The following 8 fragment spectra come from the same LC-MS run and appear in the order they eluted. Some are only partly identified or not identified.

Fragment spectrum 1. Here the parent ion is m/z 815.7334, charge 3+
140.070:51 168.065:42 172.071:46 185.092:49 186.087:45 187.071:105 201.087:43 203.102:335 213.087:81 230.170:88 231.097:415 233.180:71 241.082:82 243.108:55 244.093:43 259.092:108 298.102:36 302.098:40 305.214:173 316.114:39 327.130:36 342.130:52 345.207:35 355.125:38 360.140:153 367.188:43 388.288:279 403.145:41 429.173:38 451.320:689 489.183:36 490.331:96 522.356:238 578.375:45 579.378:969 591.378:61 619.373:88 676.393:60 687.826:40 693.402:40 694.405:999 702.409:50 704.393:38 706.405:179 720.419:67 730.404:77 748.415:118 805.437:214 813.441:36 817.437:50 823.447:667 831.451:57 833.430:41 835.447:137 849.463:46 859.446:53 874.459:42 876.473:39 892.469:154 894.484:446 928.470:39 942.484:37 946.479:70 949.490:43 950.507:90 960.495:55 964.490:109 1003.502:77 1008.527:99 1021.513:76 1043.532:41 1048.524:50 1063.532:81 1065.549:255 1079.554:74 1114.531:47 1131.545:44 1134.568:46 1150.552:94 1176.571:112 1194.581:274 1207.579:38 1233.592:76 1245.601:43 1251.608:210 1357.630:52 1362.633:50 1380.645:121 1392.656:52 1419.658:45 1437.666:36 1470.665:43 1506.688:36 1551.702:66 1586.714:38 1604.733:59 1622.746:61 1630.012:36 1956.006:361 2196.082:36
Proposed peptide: TEEEGK[+304.2071]TDGEGNAEDGAK[+304.2071] [near certain, 99%]
Intensity explained: 73% | Bonds covered: 15 of 17 | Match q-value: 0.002 | Source protein: Sodium channel regulatory subunit beta-2 (Scn2b, P54900) | Order not fixed by the main ion series: T1-E2, K6-T7
Fragment ions: 172.071: internal GN | 186.087: internal NA | 187.071: internal EG | 201.087: internal AE | 203.102: a2 | 213.087: b2-H2O | 231.097: b2 | 241.082: internal EE-H2O | 243.108: internal GNA | 244.093: internal GEG | 259.092: internal EE | 298.102: internal EEG-H2O | 302.098: internal DGE | 305.214: tag ion | 316.114: internal EEG | 342.130: b3-H2O | 360.140: b3 | 403.145: internal TDGE | 451.320: y1 | 489.183: b4 | 490.331: internal GK[+304.2071] | 522.356: y2 | 579.378: y3 | 591.378: internal GK[+304.2071]T | 619.373: internal EGK[+304.2071] | 676.393: y4-H2O | 694.405: y4 | 706.405: internal GK[+304.2071]TD | 720.419: internal EGK[+304.2071]T | 748.415: internal EEGK[+304.2071] | 805.437: y5-H2O | 823.447: y5 | 876.473: y6-H2O | 894.484: y6 | 950.507: y13++ | 960.495: b6-H2O | 1008.527: y7 | 1043.532: y15++ | 1048.524: y8-NH3 | 1065.549: y8 | 1079.554: b7 | 1176.571: b8-H2O | 1194.581: b8 | 1233.592: b9-H2O | 1251.608: b9 | 1362.633: b10-H2O | 1380.645: b10 | 1419.658: b11-H2O | 1437.666: b11 | 1551.702: b12 | 1604.733: b13-H2O | 1622.746: b13

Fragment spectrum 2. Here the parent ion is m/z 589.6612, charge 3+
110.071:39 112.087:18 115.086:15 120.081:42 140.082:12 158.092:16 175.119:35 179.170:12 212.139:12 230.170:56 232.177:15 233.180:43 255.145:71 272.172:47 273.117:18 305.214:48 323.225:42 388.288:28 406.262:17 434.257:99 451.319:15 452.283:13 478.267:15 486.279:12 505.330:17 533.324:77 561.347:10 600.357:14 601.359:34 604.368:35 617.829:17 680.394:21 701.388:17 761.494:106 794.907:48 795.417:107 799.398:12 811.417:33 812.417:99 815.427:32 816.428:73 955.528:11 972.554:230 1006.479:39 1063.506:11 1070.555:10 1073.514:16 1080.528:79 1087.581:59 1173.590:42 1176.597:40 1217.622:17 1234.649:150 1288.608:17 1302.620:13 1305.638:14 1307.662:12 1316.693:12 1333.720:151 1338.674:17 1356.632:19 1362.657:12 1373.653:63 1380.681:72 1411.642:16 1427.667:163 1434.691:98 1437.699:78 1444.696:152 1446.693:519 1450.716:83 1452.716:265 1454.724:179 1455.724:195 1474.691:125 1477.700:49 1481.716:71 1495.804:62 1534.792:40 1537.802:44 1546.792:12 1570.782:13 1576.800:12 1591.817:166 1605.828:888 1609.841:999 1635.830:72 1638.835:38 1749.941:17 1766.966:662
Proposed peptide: [+304.2071]-EVFDND[-18.0106]GK[+304.2071]PR [very likely, 90%]
Intensity explained: 28% | Bonds covered: 8 of 9 | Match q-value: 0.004 | Source protein: Protein phosphatase 3 catalytic subunit alpha (Ppp3ca, P63329) | Order not fixed by the main ion series: N5-D6
Fragment ions: 112.087: imm R-NH3 | 120.081: imm F | 158.092: y1-NH3 | 175.119: y1 | 255.145: y2-NH3 | 272.172: y2 | 305.214: tag ion | 406.262: a1 | 434.257: b1 | 478.267: y6-NH3++ | 505.330: a2 | 533.324: b2 | 617.829: y8++ | 680.394: b3 | 761.494: y4 | 795.417: b4 | 955.528: y6-NH3 | 972.554: y6 | 1006.479: b6 | 1063.506: b7 | 1070.555: y7-NH3 | 1087.581: y7 | 1217.622: y8-NH3 | 1234.649: y8 | 1316.693: y9-NH3 | 1333.720: y9 | 1495.804: b8 | 1766.966: parent

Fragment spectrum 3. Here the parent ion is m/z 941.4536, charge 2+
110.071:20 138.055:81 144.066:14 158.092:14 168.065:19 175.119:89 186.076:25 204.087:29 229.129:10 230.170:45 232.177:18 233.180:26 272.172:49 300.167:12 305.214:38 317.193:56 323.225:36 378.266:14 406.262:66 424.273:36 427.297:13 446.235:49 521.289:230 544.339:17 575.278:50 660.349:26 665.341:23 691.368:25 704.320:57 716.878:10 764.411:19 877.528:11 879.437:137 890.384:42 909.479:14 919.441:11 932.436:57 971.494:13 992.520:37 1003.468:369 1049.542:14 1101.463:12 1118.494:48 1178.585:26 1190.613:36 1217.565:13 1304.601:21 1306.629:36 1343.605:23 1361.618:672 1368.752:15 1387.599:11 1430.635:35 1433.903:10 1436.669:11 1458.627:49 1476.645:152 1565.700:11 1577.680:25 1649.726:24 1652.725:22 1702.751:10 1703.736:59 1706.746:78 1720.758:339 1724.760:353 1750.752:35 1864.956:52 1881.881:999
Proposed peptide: [+304.2071]-TN[+0.9840]GSVDLGEEEEAAR [near certain, 99%]
Intensity explained: 46% | Bonds covered: 13 of 14 | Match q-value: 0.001 | Source protein: 55 kDa erythrocyte membrane protein (Mpp1, Q6F6B2) | Order not fixed by the main ion series: none
Fragment ions: 158.092: y1-NH3 | 175.119: y1 | 229.129: y2-NH3 | 300.167: y3-NH3 | 305.214: tag ion | 317.193: y3 | 378.266: a1 | 406.262: b1 | 446.235: y4 | 521.289: b2 | 575.278: y5 | 665.341: b4 | 704.320: y6 | 764.411: b5 | 879.437: b6 | 890.384: y8 | 992.520: b7 | 1003.468: y9 | 1049.542: b8 | 1101.463: y10-NH3 | 1118.494: y10 | 1178.585: b9 | 1217.565: y11 | 1304.601: y12 | 1343.605: y13-H2O | 1361.618: y13 | 1436.669: b11 | 1458.627: y14-H2O | 1476.645: y14 | 1565.700: b12

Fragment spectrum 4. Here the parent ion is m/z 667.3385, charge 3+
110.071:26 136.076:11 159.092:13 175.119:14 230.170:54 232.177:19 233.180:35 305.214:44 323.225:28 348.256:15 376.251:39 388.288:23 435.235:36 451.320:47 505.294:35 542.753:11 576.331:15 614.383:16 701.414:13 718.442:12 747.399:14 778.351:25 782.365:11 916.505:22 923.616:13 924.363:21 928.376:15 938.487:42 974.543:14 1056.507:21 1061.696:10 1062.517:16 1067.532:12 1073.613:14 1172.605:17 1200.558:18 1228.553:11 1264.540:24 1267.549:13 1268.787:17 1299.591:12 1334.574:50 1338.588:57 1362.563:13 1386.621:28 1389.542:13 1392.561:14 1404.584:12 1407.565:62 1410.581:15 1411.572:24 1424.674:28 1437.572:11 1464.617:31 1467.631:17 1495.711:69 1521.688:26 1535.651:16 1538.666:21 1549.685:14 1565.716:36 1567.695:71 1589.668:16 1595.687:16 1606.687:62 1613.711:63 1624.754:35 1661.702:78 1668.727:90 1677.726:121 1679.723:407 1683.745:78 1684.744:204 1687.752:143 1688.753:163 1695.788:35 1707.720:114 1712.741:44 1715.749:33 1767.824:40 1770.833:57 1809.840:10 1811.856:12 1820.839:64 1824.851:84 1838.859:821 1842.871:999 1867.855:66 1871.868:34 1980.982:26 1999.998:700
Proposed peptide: [+304.2071]-AEAGGGWEGSASYK[+304.2071] and a sodium ion in place of a proton (+21.982 Da), position not fixed by the fragments [toss-up, 40%]
Fragment ions: 136.076: imm Y | 159.092: imm W | 305.214: tag ion | 348.256: a1 | 376.251: b1 | 451.320: y1 | 505.294: b2 | 576.331: b3 | 614.383: y2 | 701.414: y3 | 747.399: b6 | 916.505: y6 | 1067.532: y7 | 1200.558: a10 | 1228.553: b10 | 1299.591: b11 | 1386.621: b12 | 1424.674: y11 | 1495.711: y12 | 1521.688: a13 | 1549.685: b13 | 1624.754: y13 | 1999.998: parent

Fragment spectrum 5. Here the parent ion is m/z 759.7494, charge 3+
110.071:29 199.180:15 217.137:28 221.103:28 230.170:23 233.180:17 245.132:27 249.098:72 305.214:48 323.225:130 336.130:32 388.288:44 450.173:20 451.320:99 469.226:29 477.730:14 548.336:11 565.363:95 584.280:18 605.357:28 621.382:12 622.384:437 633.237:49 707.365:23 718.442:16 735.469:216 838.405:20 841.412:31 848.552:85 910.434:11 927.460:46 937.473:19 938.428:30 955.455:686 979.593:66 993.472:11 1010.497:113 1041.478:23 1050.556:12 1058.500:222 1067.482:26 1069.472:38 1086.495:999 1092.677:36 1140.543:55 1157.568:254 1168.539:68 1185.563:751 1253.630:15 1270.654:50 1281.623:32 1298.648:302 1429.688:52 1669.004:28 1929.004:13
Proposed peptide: [+304.2071]-QHSN[-17.0265]SNMVIMLIGNK[+304.2071] [long shot, 35%]; [+304.2071]-QHSNSN[-17.0265]MVIMLIGNK[+304.2071] [long shot, 20%]; [+304.2071]-Q[-17.0265]HSNSNMVIMLIGNK[+304.2071] [long shot, 10%]
Fragment ions for the leading candidate: 110.071: imm H | 217.137: internal IM-CO | 245.132: internal IM | 305.214: tag ion | 451.320: y1 | 469.226: b6-H2O++ | 548.336: y2-NH3 | 565.363: y2 | 584.280: b8-H2O++ | 605.357: y3-NH3 | 622.384: y3 | 718.442: y4-NH3 | 735.469: y4 | 841.412: b5 | 848.552: y5 | 927.460: a6 | 938.428: b6-NH3 | 955.455: b6 | 979.593: y6 | 1058.500: a7 | 1069.472: b7-NH3 | 1086.495: b7 | 1092.677: y7 | 1157.568: a8 | 1168.539: b8-NH3 | 1185.563: b8 | 1270.654: a9 | 1281.623: b9-NH3 | 1298.648: b9 | 1429.688: b10

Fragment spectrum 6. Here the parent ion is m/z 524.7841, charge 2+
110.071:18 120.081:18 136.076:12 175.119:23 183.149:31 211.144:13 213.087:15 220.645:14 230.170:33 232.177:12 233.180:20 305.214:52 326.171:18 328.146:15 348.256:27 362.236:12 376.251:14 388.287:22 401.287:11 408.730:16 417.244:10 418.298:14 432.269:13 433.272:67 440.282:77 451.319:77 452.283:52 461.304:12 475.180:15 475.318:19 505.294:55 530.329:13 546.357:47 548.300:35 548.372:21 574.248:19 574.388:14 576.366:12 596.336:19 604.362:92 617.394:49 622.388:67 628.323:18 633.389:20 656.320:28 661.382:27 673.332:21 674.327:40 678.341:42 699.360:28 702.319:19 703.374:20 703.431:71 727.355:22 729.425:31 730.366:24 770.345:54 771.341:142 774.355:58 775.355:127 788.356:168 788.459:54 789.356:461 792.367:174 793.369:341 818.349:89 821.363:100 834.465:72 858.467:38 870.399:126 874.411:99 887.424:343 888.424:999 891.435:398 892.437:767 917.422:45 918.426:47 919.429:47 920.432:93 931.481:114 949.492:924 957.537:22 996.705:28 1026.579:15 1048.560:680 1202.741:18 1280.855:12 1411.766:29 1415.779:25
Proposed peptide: no peptide assigned

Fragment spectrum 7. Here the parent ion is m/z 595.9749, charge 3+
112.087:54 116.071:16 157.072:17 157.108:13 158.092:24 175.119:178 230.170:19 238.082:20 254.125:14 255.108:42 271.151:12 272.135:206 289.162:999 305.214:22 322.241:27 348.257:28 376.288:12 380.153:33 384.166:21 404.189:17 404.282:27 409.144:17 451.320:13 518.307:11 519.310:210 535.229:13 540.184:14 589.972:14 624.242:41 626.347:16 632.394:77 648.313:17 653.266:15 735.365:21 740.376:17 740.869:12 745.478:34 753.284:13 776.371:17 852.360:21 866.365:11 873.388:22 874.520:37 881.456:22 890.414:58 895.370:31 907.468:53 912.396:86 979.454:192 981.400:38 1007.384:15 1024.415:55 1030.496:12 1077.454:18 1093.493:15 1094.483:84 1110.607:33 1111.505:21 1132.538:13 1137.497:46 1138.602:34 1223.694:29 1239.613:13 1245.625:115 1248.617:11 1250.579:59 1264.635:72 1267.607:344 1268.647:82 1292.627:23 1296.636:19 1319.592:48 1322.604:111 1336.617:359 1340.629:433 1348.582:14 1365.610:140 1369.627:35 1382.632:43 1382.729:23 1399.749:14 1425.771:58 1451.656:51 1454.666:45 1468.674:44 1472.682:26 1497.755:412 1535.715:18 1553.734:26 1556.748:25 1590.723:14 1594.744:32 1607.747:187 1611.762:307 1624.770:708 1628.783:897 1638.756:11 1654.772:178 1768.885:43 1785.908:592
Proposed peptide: [+304.2071]-VDILENQLMDNR plus a sodium ion in place of a proton (+21.982 Da), site not determined [very likely, 90%]
Fragment ions: 112.087: imm R-NH3 | 157.108: y1-H2O | 158.092: y1-NH3 | 175.119: y1 | 271.151: y2-H2O | 272.135: y2-NH3 | 289.162: y2 | 305.214: tag ion | 376.288: a1 | 404.189: y3 | 404.282: b1 | 519.310: b2 | 535.229: y4 | 589.972: parent-H2O+++ | 632.394: b3 | 648.313: y5 | 745.478: b4 | 776.371: y6 | 873.388: y7-NH3 | 890.414: y7 | 1024.415: y8-NH3 | 1110.607: a7 | 1137.497: y9-NH3 | 1138.602: b7 | 1250.579: y10-NH3 | 1267.607: y10 | 1365.610: y11-NH3 | 1382.632: y11 | 1382.729: b9 | 1497.755: b10 | 1785.908: parent

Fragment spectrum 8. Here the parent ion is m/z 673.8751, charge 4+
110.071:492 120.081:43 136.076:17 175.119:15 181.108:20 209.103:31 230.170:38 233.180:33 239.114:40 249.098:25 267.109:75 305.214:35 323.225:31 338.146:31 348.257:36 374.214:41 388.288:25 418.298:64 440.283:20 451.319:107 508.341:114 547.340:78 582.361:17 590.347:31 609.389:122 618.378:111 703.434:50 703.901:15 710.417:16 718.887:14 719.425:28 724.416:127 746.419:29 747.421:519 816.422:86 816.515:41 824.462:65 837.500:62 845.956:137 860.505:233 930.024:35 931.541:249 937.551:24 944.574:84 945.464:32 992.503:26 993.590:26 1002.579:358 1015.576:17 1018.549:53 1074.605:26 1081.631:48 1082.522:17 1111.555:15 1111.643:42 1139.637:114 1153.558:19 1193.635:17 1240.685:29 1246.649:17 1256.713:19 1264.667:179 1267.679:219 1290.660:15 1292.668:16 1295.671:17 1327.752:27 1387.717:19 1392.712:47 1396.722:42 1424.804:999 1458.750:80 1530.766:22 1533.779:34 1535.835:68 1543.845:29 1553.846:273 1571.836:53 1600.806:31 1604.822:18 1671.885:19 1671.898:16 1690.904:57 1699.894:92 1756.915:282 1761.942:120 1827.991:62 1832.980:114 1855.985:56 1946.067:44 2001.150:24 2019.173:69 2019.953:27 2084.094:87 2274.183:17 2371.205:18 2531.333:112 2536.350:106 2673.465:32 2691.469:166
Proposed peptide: [+304.2071]-LEAELAAHEPAIQGVLDTGK[+304.2071] and a sodium ion in place of a proton (+21.982 Da), position not fixed by the fragments [very likely, 90%]
Fragment ions: 110.071: imm H | 181.108: internal AH-CO | 209.103: internal AH | 305.214: tag ion | 418.298: b1 | 451.319: y1 | 508.341: y2 | 547.340: b2 | 609.389: y3 | 618.378: b3 | 719.425: a4 | 724.416: y4 | 747.421: b4 | 837.500: y5 | 845.956: y13++ | 860.505: b5 | 931.541: b6 | 993.590: y7 | 1002.579: b7 | 1111.643: a8 | 1139.637: b8 | 1290.660: b9 | 1387.717: b10 | 1458.750: b11 | 1535.835: y12-H2O | 1543.845: a12 | 1553.846: y12 | 1571.836: b12 | 1671.898: a13 | 1690.904: y13 | 1699.894: b13 | 1756.915: b14 | 1761.942: y14 | 1827.991: a15 | 1832.980: y15 | 1855.985: b15 | 1946.067: y16 | 2084.094: b17

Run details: Sample from Rattus norvegicus. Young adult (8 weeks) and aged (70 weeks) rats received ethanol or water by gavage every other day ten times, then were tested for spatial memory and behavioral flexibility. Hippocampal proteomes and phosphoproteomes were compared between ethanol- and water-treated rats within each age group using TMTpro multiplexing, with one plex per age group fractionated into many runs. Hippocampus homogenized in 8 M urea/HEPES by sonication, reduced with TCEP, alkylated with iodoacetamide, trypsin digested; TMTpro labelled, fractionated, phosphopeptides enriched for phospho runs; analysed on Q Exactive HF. Recorded for this sample: material: hippocampus; time: aged (70 weeks old at start); tmt mix: ethanol gavage and water gavage rats; fraction: 21. Proteins were subjected to digestion with trypsin. MS instrument: Q Exactive HF.